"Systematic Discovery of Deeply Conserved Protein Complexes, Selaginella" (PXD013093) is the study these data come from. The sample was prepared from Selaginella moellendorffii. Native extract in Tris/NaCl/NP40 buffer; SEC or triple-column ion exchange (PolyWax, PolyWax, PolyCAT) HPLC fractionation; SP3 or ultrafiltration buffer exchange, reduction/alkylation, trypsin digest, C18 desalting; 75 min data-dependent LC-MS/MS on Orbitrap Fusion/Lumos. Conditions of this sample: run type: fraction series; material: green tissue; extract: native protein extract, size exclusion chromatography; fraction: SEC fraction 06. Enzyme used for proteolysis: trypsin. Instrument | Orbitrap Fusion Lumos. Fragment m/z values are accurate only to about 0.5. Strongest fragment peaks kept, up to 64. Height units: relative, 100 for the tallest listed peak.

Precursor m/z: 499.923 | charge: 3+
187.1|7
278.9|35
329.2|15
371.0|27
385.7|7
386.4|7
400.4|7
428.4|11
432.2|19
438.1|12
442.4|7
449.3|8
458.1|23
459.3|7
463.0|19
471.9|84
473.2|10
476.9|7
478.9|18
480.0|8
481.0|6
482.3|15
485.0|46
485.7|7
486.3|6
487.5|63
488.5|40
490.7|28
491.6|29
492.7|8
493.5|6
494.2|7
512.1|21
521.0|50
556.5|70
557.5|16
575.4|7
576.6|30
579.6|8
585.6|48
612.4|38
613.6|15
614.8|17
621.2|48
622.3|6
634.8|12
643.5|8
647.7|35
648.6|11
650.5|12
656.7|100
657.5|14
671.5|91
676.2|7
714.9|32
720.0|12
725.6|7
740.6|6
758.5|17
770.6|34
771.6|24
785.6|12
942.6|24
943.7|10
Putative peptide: GEAAEGKDPSPAALGK, probability 0.99
Modifications: none; Chemical formula: C63H104N18O24; Calculated mass: 1496.7471 Da; Backbone bonds with an ion: 6 of 15; Neutral mass: 1496.747 Da
Assignments: b2 187.1, y6++ 278.9, b4 329.2, y8++ or b8-H2O++ 371.0, y9++ or b9++ 428.4, y14+++ 438.1, y5-NH3 442.4, b5 458.1, b10-H2O++ 463.0, b10++ 471.9, prec-H2O+++ 494.2, y11++ 521.0, y6 556.5, y6 isotope 557.5, y12-H2O++ 576.6, y12++ 585.6, y13++ 621.2, b14++ or y14-H2O++ 647.7, y14++ 656.7, y8 740.6, b8 758.5, b10 942.6, b10 isotope 943.7